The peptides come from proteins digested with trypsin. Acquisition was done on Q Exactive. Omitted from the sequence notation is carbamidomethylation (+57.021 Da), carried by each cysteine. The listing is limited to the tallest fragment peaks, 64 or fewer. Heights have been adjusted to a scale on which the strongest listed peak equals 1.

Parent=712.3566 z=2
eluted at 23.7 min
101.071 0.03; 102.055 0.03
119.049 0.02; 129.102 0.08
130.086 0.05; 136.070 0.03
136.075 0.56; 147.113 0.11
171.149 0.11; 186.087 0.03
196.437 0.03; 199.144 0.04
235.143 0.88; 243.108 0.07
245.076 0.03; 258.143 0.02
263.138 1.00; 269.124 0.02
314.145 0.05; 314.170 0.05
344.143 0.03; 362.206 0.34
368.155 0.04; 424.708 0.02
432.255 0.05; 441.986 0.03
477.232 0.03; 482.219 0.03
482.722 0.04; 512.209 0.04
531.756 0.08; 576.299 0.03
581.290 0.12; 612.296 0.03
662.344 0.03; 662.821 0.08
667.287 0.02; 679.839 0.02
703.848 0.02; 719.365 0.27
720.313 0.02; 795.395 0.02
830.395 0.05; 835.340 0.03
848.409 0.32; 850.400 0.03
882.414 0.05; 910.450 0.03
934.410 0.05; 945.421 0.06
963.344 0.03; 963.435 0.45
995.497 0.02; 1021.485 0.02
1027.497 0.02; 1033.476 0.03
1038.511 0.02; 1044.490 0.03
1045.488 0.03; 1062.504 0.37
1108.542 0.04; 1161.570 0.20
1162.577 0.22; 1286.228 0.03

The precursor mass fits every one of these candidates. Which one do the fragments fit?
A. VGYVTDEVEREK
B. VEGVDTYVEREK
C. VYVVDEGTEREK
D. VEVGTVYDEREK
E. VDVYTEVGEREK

It's C: VYVVDEGTEREK. Tally of matched b and y ions: 3 for A, 3 for B, 16 for C, 3 for D and 5 for E.

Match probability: 99%
Interpreted peaks: {"imm. E": 102.055, "y1-H2O": 129.102, "y1-NH3": 130.086, "imm. Y": 136.075, "y1": 147.113, "internal-VV-CO": 171.149, "internal-VV": 199.144, "a2": 235.143, "internal-DE": 245.076, "y2-H2O": 258.143, "b2": 263.138, "internal-VVD": 314.170, "internal-VDE": 344.143, "b3": 362.206, "y7++": 424.708, "y3": 432.255, "internal-YVVD": 477.232, "y8++": 482.219, "y9++": 531.756, "b5": 576.299, "y10++": 581.290, "y5": 662.344, "y11++": 662.821, "prec-NH3++": 703.848, "y6": 719.365, "y7-H2O": 830.395, "y7": 848.409, "y8-H2O": 945.421, "y8": 963.435, "y9-H2O": 1044.490, "y9-H2O isotope": 1045.488, "y9": 1062.504, "y10": 1161.570, "y10 isotope": 1162.577}